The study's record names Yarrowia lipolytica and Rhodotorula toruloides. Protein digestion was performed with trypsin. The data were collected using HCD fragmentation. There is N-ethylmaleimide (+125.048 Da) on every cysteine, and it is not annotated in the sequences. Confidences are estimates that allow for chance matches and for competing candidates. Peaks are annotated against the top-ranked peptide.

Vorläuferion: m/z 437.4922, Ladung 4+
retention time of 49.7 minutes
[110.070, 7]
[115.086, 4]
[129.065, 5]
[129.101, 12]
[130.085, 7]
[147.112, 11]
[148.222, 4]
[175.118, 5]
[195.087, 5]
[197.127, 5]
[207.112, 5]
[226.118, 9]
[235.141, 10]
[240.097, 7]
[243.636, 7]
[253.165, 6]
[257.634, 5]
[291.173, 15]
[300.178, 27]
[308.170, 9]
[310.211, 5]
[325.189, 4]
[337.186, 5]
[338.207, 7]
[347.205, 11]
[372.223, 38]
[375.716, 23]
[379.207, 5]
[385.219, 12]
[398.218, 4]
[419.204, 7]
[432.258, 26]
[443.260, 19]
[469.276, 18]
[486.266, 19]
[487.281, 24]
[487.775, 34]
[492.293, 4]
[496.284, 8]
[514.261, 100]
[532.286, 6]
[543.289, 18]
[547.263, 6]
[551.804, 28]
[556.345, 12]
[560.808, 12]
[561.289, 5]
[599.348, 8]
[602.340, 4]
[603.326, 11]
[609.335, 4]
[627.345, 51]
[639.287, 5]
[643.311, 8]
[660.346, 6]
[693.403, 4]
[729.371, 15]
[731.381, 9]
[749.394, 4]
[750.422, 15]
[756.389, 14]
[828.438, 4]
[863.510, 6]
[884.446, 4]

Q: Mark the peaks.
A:
y1 +K	147.112
y3 +PQ	372.223
y4 +A	443.260
y5 +I	556.345
y6 +H	693.403
y6++	347.205
y7 +G	750.422
y7++	375.716
y8 +L	863.510
y8++	432.258
y9++ +Q	496.284
y10++ +E	560.808
b3 +LRD	385.219
b4 +E	514.261
b4++	257.634
b5 +L	627.345
b6 +E	756.389
b7 +Q	884.446
y1-H2O	129.101
y1-NH3	130.085
y9-NH3++	487.775
y10-H2O++	551.804
b2-NH3	253.165
b5-H2O	609.335
a4	486.266
a5	599.348
int. GH	195.087
int. PQ	226.118
int. LGH	308.170
int. GHIA	379.207
imm H	110.070

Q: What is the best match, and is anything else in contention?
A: LRDELEQLGHIAPQK
Reliability: high
Not ruled out: none found

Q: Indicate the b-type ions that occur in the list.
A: b3, b4, b5, b6 and b7.

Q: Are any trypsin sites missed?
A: Missed cleavage count: 1; located after R2.

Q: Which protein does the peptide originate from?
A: RHTO0S04e07800g1_1 (RHTO0S_04e07800g, A0A061AY70, Rhodotorula toruloides), residues 23 to 37; the same sequence is also encoded elsewhere (other genes: 2).

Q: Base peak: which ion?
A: Peak at m/z 514.261, assigned b4: the first 4 residues (LRDE), charge 1+.